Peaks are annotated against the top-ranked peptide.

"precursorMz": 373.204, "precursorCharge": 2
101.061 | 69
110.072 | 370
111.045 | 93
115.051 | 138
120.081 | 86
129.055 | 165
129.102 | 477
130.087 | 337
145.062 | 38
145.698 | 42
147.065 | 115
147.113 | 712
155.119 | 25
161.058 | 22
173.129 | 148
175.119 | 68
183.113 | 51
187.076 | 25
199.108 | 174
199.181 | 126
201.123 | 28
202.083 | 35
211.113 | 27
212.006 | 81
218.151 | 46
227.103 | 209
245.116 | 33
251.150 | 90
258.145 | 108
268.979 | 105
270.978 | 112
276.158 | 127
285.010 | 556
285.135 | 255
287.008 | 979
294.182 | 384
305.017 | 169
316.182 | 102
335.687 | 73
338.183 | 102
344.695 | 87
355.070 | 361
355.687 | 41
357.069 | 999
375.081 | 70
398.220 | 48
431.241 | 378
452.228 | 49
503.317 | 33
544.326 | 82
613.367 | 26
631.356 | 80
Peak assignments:
mz,ion
147.113,y1
294.182,y2
431.241,y3
544.326,y4
631.356,y5
316.182,y5++
344.695,y6++
115.051,b2
202.083,b3
452.228,b5
129.102,y1-H2O
130.087,y1-NH3
335.687,y6-H2O++
258.145,int. GSI
338.183,int. SIH
398.220,int. IHF
110.072,Imm-H
120.081,Imm-F
Proposed sequence: GGSIHFK
Certainty: 99%
Modified residues: none | Molecular formula: C34H52N10O9 | Monoisotopic mass: 744.3919 Da | Matched intensity: 40% | Bond coverage: 6 of 6 | Species: Bacillus subtilis | Measured neutral mass: 744.393 Da | Order taken from the database: none

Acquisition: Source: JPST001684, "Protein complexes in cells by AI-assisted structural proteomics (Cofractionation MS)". The sample material stems from Bacillus subtilis subsp. subtilis str. 168. The sample: strain: 168. For digestion, trypsin was used. Measured on Q Exactive.